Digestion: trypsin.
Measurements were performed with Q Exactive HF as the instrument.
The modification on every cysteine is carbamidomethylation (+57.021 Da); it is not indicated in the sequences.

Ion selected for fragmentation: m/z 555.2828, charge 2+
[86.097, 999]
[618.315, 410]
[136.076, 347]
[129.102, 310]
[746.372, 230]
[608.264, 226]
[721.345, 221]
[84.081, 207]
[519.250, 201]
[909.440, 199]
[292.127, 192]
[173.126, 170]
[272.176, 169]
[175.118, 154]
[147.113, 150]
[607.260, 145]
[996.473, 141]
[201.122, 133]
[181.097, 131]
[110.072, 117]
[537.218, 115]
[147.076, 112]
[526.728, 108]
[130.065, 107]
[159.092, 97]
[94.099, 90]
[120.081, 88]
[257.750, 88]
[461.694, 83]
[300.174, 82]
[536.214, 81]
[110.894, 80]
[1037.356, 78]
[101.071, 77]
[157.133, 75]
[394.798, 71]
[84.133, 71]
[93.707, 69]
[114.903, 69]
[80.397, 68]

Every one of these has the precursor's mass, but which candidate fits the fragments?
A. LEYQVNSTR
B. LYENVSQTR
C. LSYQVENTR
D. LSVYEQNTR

It's C: LSYQVENTR.

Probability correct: 0.99
Fragment matches: immonium L/I (86.097) | y5 (618.315) | immonium Y (136.076) | y6 (746.372) | y4 (519.250) | y7 (909.440) | int(YQ) (292.127) | a2 (173.126) | y1 (175.118) | y8 (996.473) | b2 (201.122) | immonium Q (101.071)